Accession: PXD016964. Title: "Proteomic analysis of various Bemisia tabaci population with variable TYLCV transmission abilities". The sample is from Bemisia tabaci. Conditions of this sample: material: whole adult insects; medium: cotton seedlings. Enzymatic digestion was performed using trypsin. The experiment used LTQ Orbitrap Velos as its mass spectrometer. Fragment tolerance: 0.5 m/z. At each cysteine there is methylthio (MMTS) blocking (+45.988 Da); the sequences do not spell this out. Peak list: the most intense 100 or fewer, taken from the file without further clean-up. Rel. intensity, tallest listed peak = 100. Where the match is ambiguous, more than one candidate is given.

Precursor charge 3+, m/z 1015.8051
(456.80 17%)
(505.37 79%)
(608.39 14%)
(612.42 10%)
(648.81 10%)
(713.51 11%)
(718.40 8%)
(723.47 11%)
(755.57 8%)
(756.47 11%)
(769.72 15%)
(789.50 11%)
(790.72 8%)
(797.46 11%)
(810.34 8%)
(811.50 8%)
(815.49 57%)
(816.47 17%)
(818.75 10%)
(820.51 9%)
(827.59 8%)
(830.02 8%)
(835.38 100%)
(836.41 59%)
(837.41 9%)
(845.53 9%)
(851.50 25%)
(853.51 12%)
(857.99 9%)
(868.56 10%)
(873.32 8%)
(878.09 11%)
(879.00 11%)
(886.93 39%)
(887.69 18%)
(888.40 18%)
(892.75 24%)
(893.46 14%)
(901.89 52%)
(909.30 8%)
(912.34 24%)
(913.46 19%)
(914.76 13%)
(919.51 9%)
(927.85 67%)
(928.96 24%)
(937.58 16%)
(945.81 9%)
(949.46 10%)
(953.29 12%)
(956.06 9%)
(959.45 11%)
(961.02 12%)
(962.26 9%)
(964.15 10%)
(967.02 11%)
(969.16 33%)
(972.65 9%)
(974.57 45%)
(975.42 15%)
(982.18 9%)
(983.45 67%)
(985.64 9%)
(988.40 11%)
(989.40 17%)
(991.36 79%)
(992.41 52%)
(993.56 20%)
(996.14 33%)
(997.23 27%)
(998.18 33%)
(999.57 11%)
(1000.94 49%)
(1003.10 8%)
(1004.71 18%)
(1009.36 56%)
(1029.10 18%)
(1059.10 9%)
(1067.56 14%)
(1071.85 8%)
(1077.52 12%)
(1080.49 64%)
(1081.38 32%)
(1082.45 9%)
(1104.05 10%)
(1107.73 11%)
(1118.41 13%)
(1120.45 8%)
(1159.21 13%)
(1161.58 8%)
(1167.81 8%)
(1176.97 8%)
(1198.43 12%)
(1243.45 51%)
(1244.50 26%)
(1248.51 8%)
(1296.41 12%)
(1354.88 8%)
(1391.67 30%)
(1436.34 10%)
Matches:
1. YTPSDENPHADFADEIYAPPPSEVLDR - 90%
Modified residues: none
Formula: C135H193N33O48
Monoisotopic mass: 3044.3676 Da
Error: +8.5 ppm
Matched intensity: 34%
Bonds covered: 14 of 26
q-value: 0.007
Taxon: Bemisia tabaci
Measured neutral mass: 3044.393 Da
Stretches of unproven order: Y1-T2, P3-E6, A10-A13, D14-E15, S22-D26
Marked peaks: 456.80 (y8 2+); 505.37 (y9 2+); 718.40 (y6); 723.47 (b13 2+); 815.49 (y7); 816.47 (y7 M+1); 845.53 (b15 2+); 901.89 (b16 2+); 912.34 (y8); 927.85 (y25 3+); 983.45 (b17 2+); 1003.10 (y18 2+); 1009.36 (y9); 1067.56 (b19 2+); 1071.85 (y19 2+); 1080.49 (y10); 1081.38 (y10 M+1); 1120.45 (y20 2+); 1176.97 (y21 2+); 1243.45 (y11); 1244.50 (y11 M+1); 1436.34 (b26 2+)